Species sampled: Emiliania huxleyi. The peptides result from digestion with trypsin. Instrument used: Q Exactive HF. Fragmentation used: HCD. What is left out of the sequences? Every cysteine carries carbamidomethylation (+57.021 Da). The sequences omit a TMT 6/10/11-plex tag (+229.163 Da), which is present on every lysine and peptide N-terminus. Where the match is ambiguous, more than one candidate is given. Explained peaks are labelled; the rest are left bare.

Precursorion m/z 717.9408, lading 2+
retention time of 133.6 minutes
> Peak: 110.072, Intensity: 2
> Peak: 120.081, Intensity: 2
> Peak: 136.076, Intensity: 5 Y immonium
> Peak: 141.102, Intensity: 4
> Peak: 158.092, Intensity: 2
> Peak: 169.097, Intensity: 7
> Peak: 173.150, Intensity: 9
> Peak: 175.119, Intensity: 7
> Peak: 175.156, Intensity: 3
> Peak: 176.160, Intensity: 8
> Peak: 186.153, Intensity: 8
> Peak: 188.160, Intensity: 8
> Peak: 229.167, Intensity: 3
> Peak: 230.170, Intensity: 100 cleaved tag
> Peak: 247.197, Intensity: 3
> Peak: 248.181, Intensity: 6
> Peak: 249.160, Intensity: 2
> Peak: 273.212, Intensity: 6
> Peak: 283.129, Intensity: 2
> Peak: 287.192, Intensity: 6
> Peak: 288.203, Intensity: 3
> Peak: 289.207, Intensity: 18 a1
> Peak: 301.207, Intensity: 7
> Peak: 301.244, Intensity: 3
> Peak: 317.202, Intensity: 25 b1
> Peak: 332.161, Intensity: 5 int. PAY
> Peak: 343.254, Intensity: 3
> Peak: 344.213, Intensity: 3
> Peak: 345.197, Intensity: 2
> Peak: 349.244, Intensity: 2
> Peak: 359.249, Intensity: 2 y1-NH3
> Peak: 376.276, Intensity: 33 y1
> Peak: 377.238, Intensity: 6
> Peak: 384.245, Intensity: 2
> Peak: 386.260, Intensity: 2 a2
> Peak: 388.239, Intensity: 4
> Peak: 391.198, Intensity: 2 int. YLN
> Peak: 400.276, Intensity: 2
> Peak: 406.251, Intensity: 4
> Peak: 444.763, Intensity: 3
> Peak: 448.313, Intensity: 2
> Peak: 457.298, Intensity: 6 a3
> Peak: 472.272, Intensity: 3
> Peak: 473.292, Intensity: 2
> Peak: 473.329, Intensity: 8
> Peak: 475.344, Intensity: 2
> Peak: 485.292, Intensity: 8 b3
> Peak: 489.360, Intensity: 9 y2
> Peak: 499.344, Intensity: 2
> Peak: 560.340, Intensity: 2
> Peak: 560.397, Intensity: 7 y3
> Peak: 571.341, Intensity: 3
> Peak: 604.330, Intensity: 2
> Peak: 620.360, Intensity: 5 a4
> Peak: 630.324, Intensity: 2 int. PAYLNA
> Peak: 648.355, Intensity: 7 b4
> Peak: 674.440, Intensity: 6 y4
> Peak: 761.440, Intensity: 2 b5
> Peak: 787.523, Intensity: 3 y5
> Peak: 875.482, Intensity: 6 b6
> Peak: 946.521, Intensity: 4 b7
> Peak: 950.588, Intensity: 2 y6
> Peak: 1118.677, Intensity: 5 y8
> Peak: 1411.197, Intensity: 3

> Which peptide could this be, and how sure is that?
SPAYLNALK [confident, 99%]

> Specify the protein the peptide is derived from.
U2A'/phosphoprotein 32 family A C-terminal domain-containing protein (EMIHUDRAFT_249152, R1BG15), residues 11 to 19.

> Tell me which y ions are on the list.
y1, y2, y3, y4, y5, y6 and y8.

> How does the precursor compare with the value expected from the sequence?
Computed m/z 717.9397, giving +1.6 ppm error.